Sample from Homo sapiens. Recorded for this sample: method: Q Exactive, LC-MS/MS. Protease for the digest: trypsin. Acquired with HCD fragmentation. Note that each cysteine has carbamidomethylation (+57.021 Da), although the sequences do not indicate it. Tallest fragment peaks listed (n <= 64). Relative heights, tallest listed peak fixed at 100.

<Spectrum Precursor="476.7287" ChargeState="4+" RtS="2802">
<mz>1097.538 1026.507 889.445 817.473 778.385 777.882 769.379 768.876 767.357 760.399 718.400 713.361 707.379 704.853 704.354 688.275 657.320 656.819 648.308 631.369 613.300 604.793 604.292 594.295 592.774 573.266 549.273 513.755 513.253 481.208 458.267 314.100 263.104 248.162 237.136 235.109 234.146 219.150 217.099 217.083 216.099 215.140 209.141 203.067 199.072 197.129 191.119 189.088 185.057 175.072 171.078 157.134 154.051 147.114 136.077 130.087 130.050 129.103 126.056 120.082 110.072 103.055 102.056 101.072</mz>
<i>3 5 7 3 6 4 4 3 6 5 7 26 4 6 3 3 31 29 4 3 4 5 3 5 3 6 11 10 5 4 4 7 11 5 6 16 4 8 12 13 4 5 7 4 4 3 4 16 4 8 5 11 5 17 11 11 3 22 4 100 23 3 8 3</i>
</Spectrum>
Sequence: FDSELSQAHEEAQREK
Assignment confidence: confident
Calculated monoisotopic mass: 1902.8708 Da
Cleavages seen: 10 of 15
From protein: Unconventional myosin-XVIIIa (MYO18A, Q92614)
Taxon: Homo sapiens
Precursor neutral mass: 1902.886 Da
Peak assignments:
- imm. F, 120.082
- y11^2 13C, 657.320
- y11^2, 656.819
- y12^2, 713.361
- imm. H, 110.072
- y1-18, 129.103
- y1, 147.114
- a2, 235.109
- internal-SE-28, 189.088
- internal-SE, 217.083
- y1-17, 130.087
- b2, 263.104
- y9^2, 549.273
- y8^2, 513.755
- imm. E, 102.056
- internal-DS-28, 175.072
- y7, 889.445
- y13^2 13C, 778.385
- y12-17^2, 704.853
- y6, 760.399
- y10-17^2, 604.793
- y8, 1026.507
- y11-17^2, 648.308
- internal-SQ, 216.099
- internal-SE-18, 199.072
- y13^2, 777.882
- y13-18^2 13C, 769.379
- internal-DS-18, 185.057
- y10^2, 613.300
- internal-DS, 203.067
- y10-18^2, 604.292
- imm. Q, 101.072
- y13-18^2, 768.876
- y12-18^2, 704.354
- y9, 1097.538